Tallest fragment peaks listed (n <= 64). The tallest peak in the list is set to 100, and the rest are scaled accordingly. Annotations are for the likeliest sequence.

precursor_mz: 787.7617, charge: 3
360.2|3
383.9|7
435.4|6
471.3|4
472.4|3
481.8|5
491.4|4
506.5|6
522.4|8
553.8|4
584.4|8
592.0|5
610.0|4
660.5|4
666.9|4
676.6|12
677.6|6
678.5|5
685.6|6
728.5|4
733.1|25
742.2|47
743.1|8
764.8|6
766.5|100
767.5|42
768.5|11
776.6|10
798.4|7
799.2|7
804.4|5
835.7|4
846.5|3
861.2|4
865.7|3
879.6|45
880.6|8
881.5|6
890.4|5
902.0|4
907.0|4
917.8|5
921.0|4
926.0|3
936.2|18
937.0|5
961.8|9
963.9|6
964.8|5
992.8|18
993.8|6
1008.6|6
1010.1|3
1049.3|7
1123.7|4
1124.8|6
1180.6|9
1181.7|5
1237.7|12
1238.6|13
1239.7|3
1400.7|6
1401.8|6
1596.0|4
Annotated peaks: 383.9 (y6(2+)) | 435.4 (y3) | 491.4 (b4) | 522.4 (y4) | 733.1 (b11-H2O(2+)) | 742.2 (b11(2+)) | 766.5 (y6) | 767.5 (y6 M+1) | 879.6 (y7 or y13(2+)) | 936.2 (y14(2+)) | 961.8 (b6) | 992.8 (y15(2+)) | 1008.6 (y8) | 1049.3 (y16(2+)) | 1123.7 (y9) | 1124.8 (b7) | 1180.6 (y10) | 1237.7 (y11) | 1238.6 (b9) | 1239.7 (b9 M+1) | 1400.7 (y12) | 1401.8 (y12 M+1) | 1596.0 (b12)
Best hit: YTILIK[+229.1629]YGGDEIPFSPYR
How sure: confident
PTMs: a TMT 6/10/11-plex tag on K6; Chemical formula: C110[13C]4H170N23[15N]O30; Precursor error: +0.6 ppm; Backbone bonds with an ion: 12 of 17; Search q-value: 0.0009; Protein: Filamin-A (FLNA, P21333); Position in protein: 1616-1633; Protein's organism: Homo sapiens; Order not fixed by the main ion series: Y1-T2, I5-K6, P13-F14, P16-R18

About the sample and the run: Source species: Homo sapiens. Proteolytic enzyme: trypsin. For these measurements the instrument was Orbitrap Fusion and fragmentation was done by CID. Fragment tolerance: 0.5 m/z.